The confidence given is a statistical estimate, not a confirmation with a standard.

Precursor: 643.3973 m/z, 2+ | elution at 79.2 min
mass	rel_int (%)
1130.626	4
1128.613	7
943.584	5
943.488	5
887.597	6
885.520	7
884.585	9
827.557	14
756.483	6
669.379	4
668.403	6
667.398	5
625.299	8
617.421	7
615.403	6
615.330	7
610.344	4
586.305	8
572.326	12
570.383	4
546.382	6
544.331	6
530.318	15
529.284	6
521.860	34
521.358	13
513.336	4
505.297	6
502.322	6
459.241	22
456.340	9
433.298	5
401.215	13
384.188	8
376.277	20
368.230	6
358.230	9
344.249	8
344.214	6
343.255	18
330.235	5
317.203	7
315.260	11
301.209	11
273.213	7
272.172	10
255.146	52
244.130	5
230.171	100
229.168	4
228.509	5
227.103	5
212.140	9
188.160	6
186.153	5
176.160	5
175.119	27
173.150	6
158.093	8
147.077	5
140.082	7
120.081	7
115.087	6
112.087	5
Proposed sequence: (tmt)-NDPIAGLK(tmt)
Confidence: 90%
Modifications: a TMT 6/10/11-plex tag on the N-terminus and a TMT 6/10/11-plex tag on K8
Precursor mass error: -0.5 ppm
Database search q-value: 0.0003
Observed mass: 1284.780 Da
Residues whose order the peaks leave open: P3-I4, G6-L7
Fragment matches: 230.171 tag ion; 344.214 b1; 376.277 y1; 459.241 b2; 546.382 y3; 617.421 y4; 669.379 b4; 827.557 y6

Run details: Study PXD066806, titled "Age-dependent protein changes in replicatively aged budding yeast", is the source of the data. Organism(s): Saccharomyces cerevisiae. Recorded for this sample: strain: BY4743 (diploid); material: isolated nuclei. Protein digestion was performed with trypsin. The experiment used Q Exactive as its mass spectrometer.